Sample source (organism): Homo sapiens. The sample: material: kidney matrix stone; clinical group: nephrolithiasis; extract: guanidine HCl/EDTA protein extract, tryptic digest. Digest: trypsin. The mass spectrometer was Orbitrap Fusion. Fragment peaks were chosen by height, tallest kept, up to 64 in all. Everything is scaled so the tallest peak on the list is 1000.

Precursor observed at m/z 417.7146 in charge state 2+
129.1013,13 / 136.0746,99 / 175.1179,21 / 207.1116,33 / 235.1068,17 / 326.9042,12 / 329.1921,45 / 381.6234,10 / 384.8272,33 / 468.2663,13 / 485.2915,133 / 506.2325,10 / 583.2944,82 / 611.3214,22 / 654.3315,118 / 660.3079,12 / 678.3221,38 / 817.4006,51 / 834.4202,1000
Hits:
* YADRPGR (prob. 99%)
PTMs: none
Error: +0.3 ppm
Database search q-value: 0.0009
Measured neutral mass: 833.415 Da
Residues whose order the peaks leave open: Y1-A2, P5-G6
Annotation:
129.1013,13 "none" / 136.0746,99 "imm. Y" / 175.1179,21 "y(1)" / 207.1116,33 "a(2)" / 235.1068,17 "b(2)" / 326.9042,12 "none" / 329.1921,45 "y(3)" / 381.6234,10 "none" / 384.8272,33 "none" / 468.2663,13 "y(4)-NH3" / 485.2915,133 "y(4)" / 506.2325,10 "b(4)" / 583.2944,82 "y(5)-NH3" / 611.3214,22 "none" / 654.3315,118 "y(6)-NH3" / 660.3079,12 "b(6)" / 678.3221,38 "none" / 817.4006,51 "none" / 834.4202,1000 "parent"